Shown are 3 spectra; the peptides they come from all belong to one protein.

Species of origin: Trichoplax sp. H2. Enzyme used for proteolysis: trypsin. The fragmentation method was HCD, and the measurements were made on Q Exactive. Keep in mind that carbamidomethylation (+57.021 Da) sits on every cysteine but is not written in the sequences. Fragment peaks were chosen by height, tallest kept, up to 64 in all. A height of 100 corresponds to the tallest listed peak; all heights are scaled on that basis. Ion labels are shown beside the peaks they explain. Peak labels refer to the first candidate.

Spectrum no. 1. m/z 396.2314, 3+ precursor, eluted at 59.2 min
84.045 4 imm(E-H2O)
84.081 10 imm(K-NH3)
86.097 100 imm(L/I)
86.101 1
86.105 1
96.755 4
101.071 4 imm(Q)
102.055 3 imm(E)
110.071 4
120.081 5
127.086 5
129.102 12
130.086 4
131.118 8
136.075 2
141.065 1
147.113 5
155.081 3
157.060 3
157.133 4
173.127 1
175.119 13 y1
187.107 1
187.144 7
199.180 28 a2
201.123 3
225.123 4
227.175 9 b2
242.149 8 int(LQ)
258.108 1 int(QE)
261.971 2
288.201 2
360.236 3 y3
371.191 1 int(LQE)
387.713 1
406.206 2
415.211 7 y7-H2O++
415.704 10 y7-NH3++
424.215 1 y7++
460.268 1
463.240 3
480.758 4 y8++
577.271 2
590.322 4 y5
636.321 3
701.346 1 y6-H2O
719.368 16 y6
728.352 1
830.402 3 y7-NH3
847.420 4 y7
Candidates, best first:
1) IILQETEGKR | 0.99

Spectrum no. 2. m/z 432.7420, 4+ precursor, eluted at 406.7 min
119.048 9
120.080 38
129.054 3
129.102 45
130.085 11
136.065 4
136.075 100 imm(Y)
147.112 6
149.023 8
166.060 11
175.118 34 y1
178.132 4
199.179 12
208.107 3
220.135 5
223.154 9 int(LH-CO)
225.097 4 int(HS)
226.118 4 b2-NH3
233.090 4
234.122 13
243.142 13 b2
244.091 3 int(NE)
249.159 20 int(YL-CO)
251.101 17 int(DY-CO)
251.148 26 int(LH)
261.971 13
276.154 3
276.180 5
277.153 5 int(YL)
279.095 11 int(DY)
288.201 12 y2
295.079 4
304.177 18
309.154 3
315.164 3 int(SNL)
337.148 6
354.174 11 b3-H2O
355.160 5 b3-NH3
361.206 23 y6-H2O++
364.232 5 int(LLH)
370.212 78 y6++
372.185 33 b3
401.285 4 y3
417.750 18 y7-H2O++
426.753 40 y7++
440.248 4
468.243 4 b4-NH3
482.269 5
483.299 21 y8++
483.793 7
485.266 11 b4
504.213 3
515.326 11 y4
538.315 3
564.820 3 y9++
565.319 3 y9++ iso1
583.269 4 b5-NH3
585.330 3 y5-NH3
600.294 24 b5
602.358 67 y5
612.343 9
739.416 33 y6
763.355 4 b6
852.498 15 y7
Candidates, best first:
1) KNELDYLLHSNLIR | 0.99

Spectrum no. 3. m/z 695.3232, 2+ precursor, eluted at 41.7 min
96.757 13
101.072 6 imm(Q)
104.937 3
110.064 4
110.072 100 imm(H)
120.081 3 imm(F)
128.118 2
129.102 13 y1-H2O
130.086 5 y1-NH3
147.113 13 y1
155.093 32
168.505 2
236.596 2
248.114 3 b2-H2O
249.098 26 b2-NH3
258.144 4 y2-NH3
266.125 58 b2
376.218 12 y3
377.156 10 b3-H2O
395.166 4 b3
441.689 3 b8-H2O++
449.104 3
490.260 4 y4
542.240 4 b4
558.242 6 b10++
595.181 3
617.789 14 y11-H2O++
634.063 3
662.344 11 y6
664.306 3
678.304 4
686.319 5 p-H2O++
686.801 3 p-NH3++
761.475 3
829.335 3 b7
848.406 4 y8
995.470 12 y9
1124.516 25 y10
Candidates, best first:
1) HQEFADTANTQK | 0.99

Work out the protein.
Structural maintenance of chromosomes protein 3 (TRIADDRAFT_64300, B3S903, Trichoplax adhaerens).

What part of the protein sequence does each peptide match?
IILQETEGKR (164-173), HQEFADTANTQK (233-244), KNELDYLLHSNLIR (658-671).

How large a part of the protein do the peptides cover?
covered=36; length=1038 residues; coverage=3%